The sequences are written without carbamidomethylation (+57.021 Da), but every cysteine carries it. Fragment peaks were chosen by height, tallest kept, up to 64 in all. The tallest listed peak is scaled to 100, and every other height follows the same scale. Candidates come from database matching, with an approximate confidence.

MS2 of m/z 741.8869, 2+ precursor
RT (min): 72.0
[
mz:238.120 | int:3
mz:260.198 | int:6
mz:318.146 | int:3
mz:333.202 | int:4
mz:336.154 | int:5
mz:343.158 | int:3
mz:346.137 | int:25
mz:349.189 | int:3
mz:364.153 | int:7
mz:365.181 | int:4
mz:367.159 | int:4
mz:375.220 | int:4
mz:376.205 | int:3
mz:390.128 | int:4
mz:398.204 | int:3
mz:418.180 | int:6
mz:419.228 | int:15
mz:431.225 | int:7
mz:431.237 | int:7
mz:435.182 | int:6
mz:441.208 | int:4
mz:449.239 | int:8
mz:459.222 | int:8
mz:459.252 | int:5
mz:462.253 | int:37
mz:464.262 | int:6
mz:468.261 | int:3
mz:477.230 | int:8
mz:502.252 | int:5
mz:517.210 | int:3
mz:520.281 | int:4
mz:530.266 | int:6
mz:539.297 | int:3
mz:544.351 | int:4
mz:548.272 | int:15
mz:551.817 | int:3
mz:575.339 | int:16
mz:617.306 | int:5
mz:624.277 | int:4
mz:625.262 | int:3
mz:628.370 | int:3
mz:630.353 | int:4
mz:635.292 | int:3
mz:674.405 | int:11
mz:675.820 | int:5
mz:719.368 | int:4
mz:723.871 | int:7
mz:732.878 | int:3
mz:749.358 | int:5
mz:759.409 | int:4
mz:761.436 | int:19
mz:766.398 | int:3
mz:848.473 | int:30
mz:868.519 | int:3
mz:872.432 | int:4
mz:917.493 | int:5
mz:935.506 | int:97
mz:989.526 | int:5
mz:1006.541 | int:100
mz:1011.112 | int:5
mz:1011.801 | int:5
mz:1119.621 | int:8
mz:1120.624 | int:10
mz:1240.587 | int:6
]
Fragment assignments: y2 at 260.198; y3 at 375.220; y4 at 462.253; y5 at 575.339; y6 at 674.405; y7 at 761.436; y8 at 848.473; y9 at 935.506; y9 2+ at 468.261; y10 at 1006.541; y11 at 1119.621; b3 at 364.153; b4 at 477.230; b5 at 548.272; b6 at 635.292; y9-H2O at 917.493; y9-H2O 2+ at 459.252; y10-NH3 at 989.526; b3-H2O at 346.137; b4-H2O at 459.222; b5-H2O at 530.266; a3 at 336.154; a4 at 449.239; prec-H2O 2+ at 732.878; internal SFLA at 419.228; y11 isotope at 1120.624
Ranking:
1. ESFLASSSVISDLK, probability 99%
Molecular formula: C65H107N15O24 | Theoretical neutral mass: 1481.7613 Da | Precursor error: -1.4 ppm | Matched intensity: 74% | Backbone bonds with an ion: 10 of 13 | Source protein: SusC-like TonB-dependent receptor (Fjoh_4255, A5FC08) | Taxon: Flavobacterium johnsoniae | Measured neutral mass: 1481.759 Da | Residues whose order the peaks leave open: E1-F3, L13-K14

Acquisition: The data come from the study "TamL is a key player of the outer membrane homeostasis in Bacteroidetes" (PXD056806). Taxon: Flavobacterium johnsoniae. Sample conditions: medium: CYE medium. Proteins were digested with trypsin. The measurements were made on timsTOF Pro.